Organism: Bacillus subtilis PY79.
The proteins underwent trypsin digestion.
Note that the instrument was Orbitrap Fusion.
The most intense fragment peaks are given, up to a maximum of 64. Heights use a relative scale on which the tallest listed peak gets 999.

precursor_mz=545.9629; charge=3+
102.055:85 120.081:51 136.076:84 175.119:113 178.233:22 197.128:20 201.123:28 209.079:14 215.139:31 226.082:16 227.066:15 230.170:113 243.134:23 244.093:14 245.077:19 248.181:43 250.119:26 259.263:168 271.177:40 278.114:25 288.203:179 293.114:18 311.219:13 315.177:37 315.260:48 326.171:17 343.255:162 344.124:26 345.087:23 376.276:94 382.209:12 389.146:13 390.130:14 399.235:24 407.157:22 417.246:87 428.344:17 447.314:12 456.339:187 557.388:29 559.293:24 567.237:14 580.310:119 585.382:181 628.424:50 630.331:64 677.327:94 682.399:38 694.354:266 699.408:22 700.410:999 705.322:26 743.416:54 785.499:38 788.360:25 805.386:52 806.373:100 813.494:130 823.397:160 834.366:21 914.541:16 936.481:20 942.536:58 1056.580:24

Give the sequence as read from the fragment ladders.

Given a precursor m/z of 545.9629 and a charge of 3+, the neutral mass equals 1634.867 Da.

From a start of water plus a proton (19.018), the y ions read from the C-terminal end:
y1 175.119: +156.101 = R
y2 288.203: +113.084 = L/I
y3 417.246: +129.043 = E
y4 580.310: +163.064 = Y
y5 694.354: +114.044 = N
y6 823.397: +129.043 = E
y7 936.481: +113.084 = L/I
The whole peptide (MH+) lies 699.39 above the last y ion, matching a stretch of undetermined residues

b-ion series, N-terminus onward, starting at 1.007 (a proton):
b1 343.255: +342.248 = L/I with the terminal +229.16
b2 456.339: +113.084 = L/I
b3 585.382: +129.043 = E
b4 700.410: +115.028 = D
b5 813.494: +113.084 = L/I
b6 942.536: +129.042 = E
b7 1056.580: +114.044 = N

The sequence assigned to this spectrum is (tmt)-LLEDLENYELR, and its computed mass is 1634.872 Da. The ladders do not distinguish L from I.

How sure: 99%
Peak assignments: imm. E 102.055, imm. Y 136.076, y1 175.119, internal-LE-CO 215.139, internal-EN-H2O 226.082, internal-ED-H2O 227.066, whole tag 230.170, internal-LE 243.134, internal-EN 244.093, internal-ED 245.077, internal-NY-CO 250.119, y2-NH3 271.177, internal-NY 278.114, y2 288.203, internal-YE 293.114, a1 315.260, b1 343.255, internal-ENY-H2O 389.146, y3-H2O 399.235, internal-ENY 407.157, y3 417.246, a2 428.344, b2 456.339, a3 557.388, y4 580.310, b3 585.382, y5-NH3 677.327, b4-H2O 682.399, y5 694.354, b4 700.410, a5 785.499, y6-H2O 805.386, y6-NH3 806.373, b5 813.494, y6 823.397, a6 914.541, y7 936.481, b6 942.536, b7 1056.580